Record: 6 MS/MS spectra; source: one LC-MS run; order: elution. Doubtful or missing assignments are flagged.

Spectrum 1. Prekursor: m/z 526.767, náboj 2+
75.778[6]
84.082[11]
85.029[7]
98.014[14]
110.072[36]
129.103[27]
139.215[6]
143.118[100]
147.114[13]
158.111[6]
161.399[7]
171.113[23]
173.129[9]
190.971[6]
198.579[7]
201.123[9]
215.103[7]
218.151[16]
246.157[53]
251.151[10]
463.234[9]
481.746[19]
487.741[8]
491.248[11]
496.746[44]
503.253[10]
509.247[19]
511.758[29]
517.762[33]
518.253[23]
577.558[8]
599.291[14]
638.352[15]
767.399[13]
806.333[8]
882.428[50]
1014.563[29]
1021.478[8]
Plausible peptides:
* AVDEYKEAK	very likely, 95%
Fragment matches:
* 143.118 = a(2)
* 882.428 = y(7)
* 517.762 = parent-H2O 2+
* 129.103 = y(1)-H2O
* 518.253 = parent-NH3 2+
* 171.113 = b(2)
* 218.151 = y(2)
* 638.352 = y(5)
* 147.114 = y(1)
* 767.399 = y(6)
* 84.082 = imm K-NH3
* 491.248 = y(8) 2+
* 201.123 = y(2)-NH3
* 215.103 = int. VD

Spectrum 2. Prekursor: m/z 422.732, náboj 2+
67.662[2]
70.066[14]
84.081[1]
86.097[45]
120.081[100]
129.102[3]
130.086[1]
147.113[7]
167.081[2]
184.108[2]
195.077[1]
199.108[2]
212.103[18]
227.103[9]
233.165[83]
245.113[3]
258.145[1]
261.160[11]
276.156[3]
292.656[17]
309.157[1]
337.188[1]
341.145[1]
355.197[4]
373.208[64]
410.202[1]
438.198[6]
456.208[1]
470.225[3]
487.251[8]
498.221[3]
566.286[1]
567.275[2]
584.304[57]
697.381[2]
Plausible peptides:
* FLPNPEK	very likely, 95%
Fragment matches:
* 120.081 = imm F
* 233.165 = a(2)
* 373.208 = y(3)
* 584.304 = y(5)
* 86.097 = imm L/I
* 212.103 = int. PN
* 292.656 = y(5) 2+
* 70.066 = imm P
* 261.160 = b(2)
* 227.103 = int. PE
* 487.251 = y(4)
* 147.113 = y(1)
* 438.198 = int. PNPE
* 355.197 = y(3)-H2O
* 129.102 = y(1)-H2O
* 470.225 = y(4)-NH3
* 276.156 = y(2)
* 184.108 = int. PN-CO
* 199.108 = int. PE-CO
* 567.275 = y(5)-NH3
* 697.381 = y(6)
* 84.081 = imm K-NH3
* 130.086 = y(1)-NH3
* 258.145 = y(2)-H2O
* 341.145 = int. NPE
* 309.157 = int. PNP

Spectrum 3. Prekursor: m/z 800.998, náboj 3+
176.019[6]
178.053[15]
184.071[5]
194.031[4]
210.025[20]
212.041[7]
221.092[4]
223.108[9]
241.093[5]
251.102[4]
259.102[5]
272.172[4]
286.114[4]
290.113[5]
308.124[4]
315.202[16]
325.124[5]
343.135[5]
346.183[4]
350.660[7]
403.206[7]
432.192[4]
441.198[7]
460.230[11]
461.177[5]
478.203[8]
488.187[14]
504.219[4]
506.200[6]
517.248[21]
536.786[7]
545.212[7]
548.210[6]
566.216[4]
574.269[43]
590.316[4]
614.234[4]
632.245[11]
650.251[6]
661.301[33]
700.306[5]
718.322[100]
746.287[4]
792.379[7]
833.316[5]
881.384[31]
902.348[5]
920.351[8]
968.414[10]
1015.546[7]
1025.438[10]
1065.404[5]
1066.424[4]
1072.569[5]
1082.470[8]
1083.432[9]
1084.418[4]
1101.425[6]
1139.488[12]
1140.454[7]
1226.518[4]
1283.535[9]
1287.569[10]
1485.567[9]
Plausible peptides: unknown

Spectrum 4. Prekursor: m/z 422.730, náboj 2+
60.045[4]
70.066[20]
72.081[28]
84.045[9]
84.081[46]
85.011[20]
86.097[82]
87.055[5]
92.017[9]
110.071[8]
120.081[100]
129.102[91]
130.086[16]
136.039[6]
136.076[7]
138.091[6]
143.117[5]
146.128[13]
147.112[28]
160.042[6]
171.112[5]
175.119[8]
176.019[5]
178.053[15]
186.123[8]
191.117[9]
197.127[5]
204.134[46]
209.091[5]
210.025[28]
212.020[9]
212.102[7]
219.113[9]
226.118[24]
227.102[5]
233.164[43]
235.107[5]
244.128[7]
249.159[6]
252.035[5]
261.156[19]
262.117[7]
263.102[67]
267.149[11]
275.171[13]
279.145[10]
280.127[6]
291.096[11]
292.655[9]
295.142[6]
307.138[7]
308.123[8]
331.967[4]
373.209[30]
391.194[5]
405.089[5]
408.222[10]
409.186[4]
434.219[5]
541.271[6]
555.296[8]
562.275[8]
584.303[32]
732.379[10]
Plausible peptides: no reliable match

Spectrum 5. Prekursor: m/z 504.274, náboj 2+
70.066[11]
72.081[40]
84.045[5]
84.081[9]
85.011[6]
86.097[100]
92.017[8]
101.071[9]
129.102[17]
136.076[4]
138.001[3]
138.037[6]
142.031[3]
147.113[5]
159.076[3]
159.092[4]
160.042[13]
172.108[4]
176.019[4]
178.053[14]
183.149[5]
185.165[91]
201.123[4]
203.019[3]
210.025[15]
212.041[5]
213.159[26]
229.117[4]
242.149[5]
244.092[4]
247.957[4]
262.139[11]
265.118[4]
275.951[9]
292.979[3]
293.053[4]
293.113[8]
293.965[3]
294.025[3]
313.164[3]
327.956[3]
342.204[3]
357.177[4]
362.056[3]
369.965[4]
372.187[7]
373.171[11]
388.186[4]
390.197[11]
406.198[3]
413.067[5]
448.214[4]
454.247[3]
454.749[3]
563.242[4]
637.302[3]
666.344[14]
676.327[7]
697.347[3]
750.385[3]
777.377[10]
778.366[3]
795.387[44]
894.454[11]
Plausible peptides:
* LVEYLQDK	very likely, 90%
Fragment matches:
* 86.097 = imm L/I
* 185.165 = a(2)
* 795.387 = y(6)
* 72.081 = imm V
* 213.159 = b(2)
* 129.102 = y(1)-H2O
* 666.344 = y(5)
* 390.197 = y(3)
* 894.454 = y(7)
* 262.139 = y(2)
* 373.171 = y(3)-NH3
* 777.377 = y(6)-H2O
* 84.081 = imm K-NH3
* 101.071 = imm Q
* 293.113 = int. EY
* 372.187 = y(3)-H2O
* 84.045 = imm E-H2O
* 242.149 = int. LQ
* 147.113 = y(1)
* 136.076 = imm Y
* 265.118 = int. EY-CO
* 229.117 = int. VE
* 244.092 = int. QD
* 388.186 = int. EYL-H2O
* 201.123 = int. VE-CO
* 357.177 = int. LQD
* 406.198 = int. EYL
* 778.366 = y(6)-NH3
* 342.204 = b(3)

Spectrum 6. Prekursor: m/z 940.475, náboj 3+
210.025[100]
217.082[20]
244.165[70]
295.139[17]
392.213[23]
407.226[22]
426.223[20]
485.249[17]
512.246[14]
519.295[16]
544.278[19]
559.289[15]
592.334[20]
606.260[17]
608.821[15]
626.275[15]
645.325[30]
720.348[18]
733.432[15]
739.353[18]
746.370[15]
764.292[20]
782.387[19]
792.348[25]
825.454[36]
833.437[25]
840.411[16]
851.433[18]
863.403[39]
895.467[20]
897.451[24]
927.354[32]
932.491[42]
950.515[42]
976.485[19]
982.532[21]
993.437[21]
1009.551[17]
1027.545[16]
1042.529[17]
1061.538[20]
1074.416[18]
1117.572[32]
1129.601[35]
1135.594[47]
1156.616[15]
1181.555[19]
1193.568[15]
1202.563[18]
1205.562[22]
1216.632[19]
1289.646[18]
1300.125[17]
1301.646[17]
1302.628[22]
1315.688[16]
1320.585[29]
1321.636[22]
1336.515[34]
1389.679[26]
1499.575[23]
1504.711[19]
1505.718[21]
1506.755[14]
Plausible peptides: no reliable match

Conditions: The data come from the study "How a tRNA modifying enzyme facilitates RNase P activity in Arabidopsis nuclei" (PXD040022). This sample is of Nicotiana benthamiana origin. Experimental condition: material: leaves; extract: immunoprecipitation. Peptides were generated by digestion with trypsin. Instrument for these spectra: Q Exactive.